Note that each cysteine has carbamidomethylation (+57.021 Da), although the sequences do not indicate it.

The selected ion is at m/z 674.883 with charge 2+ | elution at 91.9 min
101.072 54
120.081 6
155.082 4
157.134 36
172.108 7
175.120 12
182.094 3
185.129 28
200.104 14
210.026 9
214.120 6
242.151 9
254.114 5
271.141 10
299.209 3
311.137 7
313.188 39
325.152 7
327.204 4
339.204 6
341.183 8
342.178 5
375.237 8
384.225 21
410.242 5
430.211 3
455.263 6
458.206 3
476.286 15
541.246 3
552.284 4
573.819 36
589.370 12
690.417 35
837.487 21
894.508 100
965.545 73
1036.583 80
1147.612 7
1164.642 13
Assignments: 101.07 Imm-Q; 120.08 Imm-F; 157.13 a2; 172.11 internal-QA-28; 175.12 y1; 185.13 b2; 200.10 internal-QA; 242.15 internal-LQ; 271.14 internal-QAA; 313.19 b3; 375.24 y3; 384.23 b4; 410.24 y7-18^2; 455.26 b5; 476.29 y4; 573.82 y11-18^2; 589.37 y5; 690.42 y6; 837.49 y7; 894.51 y8; 965.55 y9; 1036.58 y10; 1147.61 y11-17; 1164.64 y11
Likeliest peptide: ALQAAGFTITSIR (prob. 0.99)
PTMs: none | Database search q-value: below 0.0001 | Measured neutral mass: 1347.751 Da

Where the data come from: enzyme=trypsin. The mass spectrometer was Q Exactive.